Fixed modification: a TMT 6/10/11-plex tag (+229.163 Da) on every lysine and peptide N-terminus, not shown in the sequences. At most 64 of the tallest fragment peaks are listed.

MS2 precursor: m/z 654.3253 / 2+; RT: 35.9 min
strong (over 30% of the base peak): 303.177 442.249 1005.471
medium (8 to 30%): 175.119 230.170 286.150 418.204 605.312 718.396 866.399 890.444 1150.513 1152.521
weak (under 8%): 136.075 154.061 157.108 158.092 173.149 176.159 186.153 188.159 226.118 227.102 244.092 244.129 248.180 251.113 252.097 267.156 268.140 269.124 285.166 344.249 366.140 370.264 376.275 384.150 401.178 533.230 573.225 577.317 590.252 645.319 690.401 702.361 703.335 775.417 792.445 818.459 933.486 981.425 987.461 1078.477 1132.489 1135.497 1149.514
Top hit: PDYLGDDQR
Confidence in the match: 99%
Next best: -
Elemental formula: C53[13C]4H87N14[15N]O20
Theoretical neutral mass: 1306.6356 Da
Precursor error: +0.3 ppm
Matched intensity: 80%
Backbone bonds with an ion: 8 of 8
Species: Drosophila melanogaster
Fragment matches:
Y immonium	136.075
y1-H2O	157.108
y1-NH3	158.092
y1	175.119
tag ion	230.170
internal DQ	244.092
y2-H2O	285.166
y2-NH3	286.150
y2	303.177
y3-NH3	401.178
y3	418.204
b2	442.249
y4	533.230
y5-NH3	573.225
a3	577.317
y5	590.252
b3	605.312
precursor-H2O++	645.319
a4	690.401
y6	703.335
b4	718.396
b5	775.417
y7	866.399
b6	890.444
y8	981.425
b7-H2O	987.461
b7	1005.471

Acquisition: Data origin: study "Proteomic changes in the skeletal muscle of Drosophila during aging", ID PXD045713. The sample was prepared from Drosophila melanogaster. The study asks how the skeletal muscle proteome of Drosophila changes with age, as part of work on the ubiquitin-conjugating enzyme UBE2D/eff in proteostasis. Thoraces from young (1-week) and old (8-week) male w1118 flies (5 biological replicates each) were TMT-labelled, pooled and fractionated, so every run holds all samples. Experimental condition: run type: fraction series; strain: w1118; material: thorax (skeletal muscle), male; mixed conditions: age 1 week and 8 weeks; fraction: 1. The peptides result from digestion with trypsin. MS/MS on Orbitrap Fusion, fragmentation by HCD.